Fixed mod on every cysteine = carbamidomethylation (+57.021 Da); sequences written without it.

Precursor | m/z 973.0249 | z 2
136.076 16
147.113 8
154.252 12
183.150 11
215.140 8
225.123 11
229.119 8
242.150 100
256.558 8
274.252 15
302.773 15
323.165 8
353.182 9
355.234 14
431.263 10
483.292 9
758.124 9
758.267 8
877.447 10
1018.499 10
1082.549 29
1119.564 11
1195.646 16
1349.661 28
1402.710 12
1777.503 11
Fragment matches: 147.11: y1 | 431.26: y4 | 877.45: y8 | 1119.56: y10 | 1349.66: y12 | 242.15: b2 | 355.23: b3 | 483.29: b4 | 225.12: b2-NH3 | 215.14: int IT | 229.12: int LD
Interpretation: LQIQITELEMSLDVANK
Match probability: 90%
Formula: C84H145N21O29S | Calculated mass: 1944.0238 Da | Explained intensity: 53% | Backbone bonds with an ion: 8 of 16 | Protein's organism: Drosophila melanogaster | Precursor neutral mass: 1944.035 Da | Stretches of unproven order: L1-Q2, T6-E7, L8-E9, M10-D13, V14-N16

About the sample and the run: The material is from Drosophila melanogaster. The sample: material: flight muscle. The proteins were cleaved with trypsin. Fragmentation by HCD; spectra measured on Q Exactive HF.